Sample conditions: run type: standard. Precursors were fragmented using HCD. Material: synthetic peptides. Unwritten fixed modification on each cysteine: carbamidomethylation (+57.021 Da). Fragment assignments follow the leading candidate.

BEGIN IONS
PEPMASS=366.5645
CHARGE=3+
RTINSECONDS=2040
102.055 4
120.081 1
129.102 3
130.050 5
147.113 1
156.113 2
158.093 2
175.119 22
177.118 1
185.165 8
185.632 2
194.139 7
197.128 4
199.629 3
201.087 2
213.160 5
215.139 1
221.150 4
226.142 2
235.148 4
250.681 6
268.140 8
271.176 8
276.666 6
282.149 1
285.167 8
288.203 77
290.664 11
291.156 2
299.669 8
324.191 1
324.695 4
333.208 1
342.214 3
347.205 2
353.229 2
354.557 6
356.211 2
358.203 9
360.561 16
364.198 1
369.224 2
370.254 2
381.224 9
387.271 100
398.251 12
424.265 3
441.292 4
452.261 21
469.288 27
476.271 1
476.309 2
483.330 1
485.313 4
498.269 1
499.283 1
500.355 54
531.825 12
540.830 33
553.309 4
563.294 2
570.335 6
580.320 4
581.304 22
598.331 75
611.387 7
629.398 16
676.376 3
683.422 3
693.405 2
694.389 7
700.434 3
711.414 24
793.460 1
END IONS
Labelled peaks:
  102.06 immonium E
  158.09 y1-NH3
  175.12 y1
  185.17 internal-LV-CO
  194.14 y3^2
  199.63 b3^2
  201.09 internal-AE
  213.16 internal-LV
  226.14 b4-H2O^2
  235.15 b4^2
  250.68 y4^2
  268.14 b2-NH3
  271.18 y2-NH3
  285.17 b2
  288.20 y2
  290.66 b5-H2O^2
  291.16 b5-NH3^2
  299.67 b5^2
  347.21 b6-H2O^2
  356.21 b6^2
  360.56 precursor-H2O^3
  370.25 a3
  381.22 b3-NH3
  387.27 y3
  398.25 b3
  441.29 a4
  452.26 b4-NH3
  469.29 b4
  476.31 y8-H2O^2
  483.33 y4-NH3
  485.31 y8^2
  500.36 y4
  570.34 a5
  580.32 b5-H2O
  581.30 b5-NH3
  598.33 b5
  611.39 y5-H2O
  629.40 y5
  683.42 a6
  693.41 b6-H2O
  694.39 b6-NH3
  700.43 y6
  711.41 b6
  793.46 b7-NH3
Ranking:
#1 QRLAELVLR | almost certain
Monoisotopic mass: 1096.6717 Da
Error: -0.0 ppm
Bonds covered: 8 of 8
Neutral mass: 1096.672 Da